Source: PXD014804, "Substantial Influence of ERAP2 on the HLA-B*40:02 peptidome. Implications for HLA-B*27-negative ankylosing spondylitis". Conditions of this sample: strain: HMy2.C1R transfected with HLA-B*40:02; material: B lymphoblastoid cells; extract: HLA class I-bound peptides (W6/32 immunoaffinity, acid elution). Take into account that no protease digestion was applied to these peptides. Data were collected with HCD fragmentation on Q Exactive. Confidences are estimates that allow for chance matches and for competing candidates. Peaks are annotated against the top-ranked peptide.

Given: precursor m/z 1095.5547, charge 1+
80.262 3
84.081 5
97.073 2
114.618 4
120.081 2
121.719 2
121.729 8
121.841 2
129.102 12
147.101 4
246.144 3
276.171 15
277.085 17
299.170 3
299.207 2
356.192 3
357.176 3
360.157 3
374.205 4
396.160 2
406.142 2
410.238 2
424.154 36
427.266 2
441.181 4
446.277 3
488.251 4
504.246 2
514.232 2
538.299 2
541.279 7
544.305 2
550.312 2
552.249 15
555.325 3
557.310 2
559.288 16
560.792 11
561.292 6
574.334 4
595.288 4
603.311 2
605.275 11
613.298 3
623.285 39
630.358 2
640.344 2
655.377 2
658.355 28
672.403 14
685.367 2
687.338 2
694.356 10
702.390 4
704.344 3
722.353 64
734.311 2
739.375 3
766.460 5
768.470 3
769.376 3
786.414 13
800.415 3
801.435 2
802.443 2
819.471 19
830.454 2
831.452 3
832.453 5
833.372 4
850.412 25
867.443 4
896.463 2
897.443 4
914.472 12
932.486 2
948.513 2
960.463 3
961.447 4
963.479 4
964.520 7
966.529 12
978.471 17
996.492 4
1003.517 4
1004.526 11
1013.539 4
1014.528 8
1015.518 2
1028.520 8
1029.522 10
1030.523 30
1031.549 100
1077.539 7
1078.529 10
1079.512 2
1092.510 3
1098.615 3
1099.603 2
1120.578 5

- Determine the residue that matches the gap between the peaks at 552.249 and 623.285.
  The residue matching the gap of 71.036 is alanine (A), residue mass 71.037.

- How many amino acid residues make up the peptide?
  It contains 9 residues.

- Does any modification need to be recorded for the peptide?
  Yes. Modification list: oxidation on M1.

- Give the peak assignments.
  246.144 = y2, 374.205 = y3, 544.305 = y5, 672.403 = y6, 819.471 = y7, 948.513 = y8, 277.085 = b2, 424.154 = b3, 552.249 = b4, 623.285 = b5, 722.353 = b6, 850.412 = b7, 978.471 = b8, 356.192 = y3-H2O, 655.377 = y6-NH3, 802.443 = y7-NH3, 360.157 = b3-CH4SO, 488.251 = b4-CH4SO, 559.288 = b5-CH4SO, 605.275 = b5-H2O, 658.355 = b6-CH4SO, 704.344 = b6-H2O, 786.414 = b7-CH4SO, 914.472 = b8-CH4SO, 960.463 = b8-H2O, 961.447 = b8-NH3, 396.160 = a3, 595.288 = a5, 694.356 = a6, 1031.549 = prec-CH4SO, 1077.539 = prec-H2O, 1078.529 = prec-NH3, 299.170 = int AVQ, 299.207 = int KAV, 427.266 = int KAVQ, 446.277 = int FKAV, 84.081 = imm(K-NH3), 120.081 = imm(F)

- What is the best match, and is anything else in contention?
  M[Oxidation]EFKAVQQV, 0.99